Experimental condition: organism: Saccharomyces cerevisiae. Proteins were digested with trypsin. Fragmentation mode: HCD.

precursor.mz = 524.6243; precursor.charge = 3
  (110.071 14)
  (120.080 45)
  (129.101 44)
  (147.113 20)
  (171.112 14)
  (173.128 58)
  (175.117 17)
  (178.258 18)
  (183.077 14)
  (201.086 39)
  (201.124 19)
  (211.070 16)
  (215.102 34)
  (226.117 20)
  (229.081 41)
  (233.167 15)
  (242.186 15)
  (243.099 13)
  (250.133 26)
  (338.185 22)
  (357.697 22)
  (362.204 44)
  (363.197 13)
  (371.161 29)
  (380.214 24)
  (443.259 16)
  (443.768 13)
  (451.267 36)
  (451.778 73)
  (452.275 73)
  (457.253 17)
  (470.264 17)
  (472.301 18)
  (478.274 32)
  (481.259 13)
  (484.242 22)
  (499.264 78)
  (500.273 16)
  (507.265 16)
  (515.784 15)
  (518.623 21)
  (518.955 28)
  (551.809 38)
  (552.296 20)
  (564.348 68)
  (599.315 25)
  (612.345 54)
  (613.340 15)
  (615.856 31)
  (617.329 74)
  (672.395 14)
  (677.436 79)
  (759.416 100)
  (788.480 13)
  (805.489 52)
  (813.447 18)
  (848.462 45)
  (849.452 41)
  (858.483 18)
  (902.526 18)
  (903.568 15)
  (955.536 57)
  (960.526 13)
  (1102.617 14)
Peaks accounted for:
y1: 147.113
y3: 362.204
y4: 499.264
y4(2+): 250.133
y5: 612.345
y6: 759.416
y6(2+): 380.214
y7: 858.483
y8: 955.536
y8(2+): 478.274
y9: 1102.617
y9(2+): 551.809
y10(2+): 615.856
y11(2+): 672.395
b2: 229.081
b4: 470.264
b5: 617.329
b6(2+): 357.697
b7: 813.447
b8: 960.526
y1-18: 129.101
y4-18: 481.259
b2-18: 211.070
b5-18: 599.315
a2: 201.086
precursor-18(3+): 518.623
precursor-17(3+): 518.955
int IK: 242.186
int IHS: 338.185
imm. H: 110.071
imm. F: 120.080
Interpretation: (ac)-DAIKFPVFIHSQK (weak)
Measured neutral mass: 1570.851 Da